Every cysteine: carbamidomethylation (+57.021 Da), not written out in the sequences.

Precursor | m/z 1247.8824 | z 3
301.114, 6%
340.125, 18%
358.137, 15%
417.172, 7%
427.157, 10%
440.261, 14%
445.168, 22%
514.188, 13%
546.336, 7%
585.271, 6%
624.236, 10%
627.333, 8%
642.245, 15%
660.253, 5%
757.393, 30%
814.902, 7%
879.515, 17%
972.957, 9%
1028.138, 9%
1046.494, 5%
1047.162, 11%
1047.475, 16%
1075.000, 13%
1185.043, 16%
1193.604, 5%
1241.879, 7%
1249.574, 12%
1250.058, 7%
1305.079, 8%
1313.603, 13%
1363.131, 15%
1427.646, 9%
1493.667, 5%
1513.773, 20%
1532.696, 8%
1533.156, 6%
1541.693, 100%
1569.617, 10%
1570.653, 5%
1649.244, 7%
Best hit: (fo)-QGSGSSQPMEVQEGYGFGSGDDPYSSAEPHVSGVKR (35%)
Measured neutral mass: 3740.625 Da
Fragment ions: b(3) = 301.114 | b(4)-H2O = 340.125 | b(4) = 358.137 | a(5) = 417.172 | b(5)-H2O = 427.157 | y(8)(2+) = 440.261 | b(5) = 445.168 | b(6)-H2O = 514.188 | y(5) = 546.336 | internal-PMEVQ = 585.271 | y(12)(2+) = 627.333 | b(7)-H2O = 642.245 | b(7) = 660.253 | y(14)(2+) = 757.393 | y(15)(2+) = 814.902 | y(8) = 879.515 | y(19)(2+) = 972.957 | y(20)(2+) = 1046.494 | y(21)(2+) = 1075.000 | y(23)(2+) = 1185.043 | precursor-H2O(3+) = 1241.879 | y(24)(2+) = 1249.574 | y(25)-NH3(2+) = 1305.079 | y(25)(2+) = 1313.603 | y(26)(2+) = 1363.131 | y(27)(2+) = 1427.646 | y(14) = 1513.773 | y(29)-H2O(2+) = 1532.696 | y(29)(2+) = 1541.693 | y(31)(2+) = 1649.244

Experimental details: The sample was obtained from Homo sapiens. Experimental condition: strain: HEK293T; material: cells; genotype: FLAG-KAP1 overexpression. Digestion: trypsin. MS2 spectra: HCD, acquired on Q Exactive.